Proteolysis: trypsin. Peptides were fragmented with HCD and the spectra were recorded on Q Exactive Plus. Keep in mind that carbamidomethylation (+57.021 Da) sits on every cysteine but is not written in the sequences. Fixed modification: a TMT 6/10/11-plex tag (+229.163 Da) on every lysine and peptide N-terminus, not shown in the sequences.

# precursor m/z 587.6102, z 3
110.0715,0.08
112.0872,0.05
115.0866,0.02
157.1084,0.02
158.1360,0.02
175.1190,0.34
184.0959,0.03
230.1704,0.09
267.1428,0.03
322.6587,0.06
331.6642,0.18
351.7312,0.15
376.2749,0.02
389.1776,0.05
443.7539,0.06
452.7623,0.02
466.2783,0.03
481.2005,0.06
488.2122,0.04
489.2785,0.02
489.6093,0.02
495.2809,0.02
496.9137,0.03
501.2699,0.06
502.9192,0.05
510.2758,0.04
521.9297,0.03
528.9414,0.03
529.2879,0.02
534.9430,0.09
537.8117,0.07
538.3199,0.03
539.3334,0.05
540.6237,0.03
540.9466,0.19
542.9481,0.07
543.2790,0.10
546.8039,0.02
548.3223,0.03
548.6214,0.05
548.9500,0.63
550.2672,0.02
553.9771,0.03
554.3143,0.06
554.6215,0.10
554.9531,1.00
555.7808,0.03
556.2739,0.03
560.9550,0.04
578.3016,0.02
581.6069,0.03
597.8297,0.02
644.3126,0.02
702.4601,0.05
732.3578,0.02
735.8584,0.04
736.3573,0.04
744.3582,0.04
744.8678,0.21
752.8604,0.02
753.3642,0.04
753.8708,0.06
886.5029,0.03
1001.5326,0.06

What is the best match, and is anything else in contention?
KDS[Phospho]DDERSDR
Reliability: 0.99

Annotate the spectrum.
175.1190: y1+, 267.1428: y4++, 331.6642: y5++, 389.1776: y6++, 702.4601: b2+, 351.7312: b2++, 157.1084: y1-H2O+, 644.3126: y5-H2O+, 322.6587: y5-H2O++, 481.2005: y8-H3PO4++, 886.5029: b4-H3PO4+, 443.7539: b4-H3PO4++, 1001.5326: b5-H3PO4+, 501.2699: b5-H3PO4++, 744.8678: b9-H3PO4++, 554.9531: parent-H3PO4+++, 581.6069: parent-H2O+++, 488.2122: int(DERS), 112.0872: Imm-R-NH3, 230.1704: cleaved tag

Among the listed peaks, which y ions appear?
y1, y4, y5 and y6.

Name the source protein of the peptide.
GTPase-activating protein and VPS9 domain-containing protein 1 (Gapvd1, Q6PAR5), residues 962 to 971.

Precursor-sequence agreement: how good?
Referenced to the computed m/z of 587.6121, the error is -3.2 ppm.

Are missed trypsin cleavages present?
The enzyme failed to cut after K1 and R7, giving a count of 2.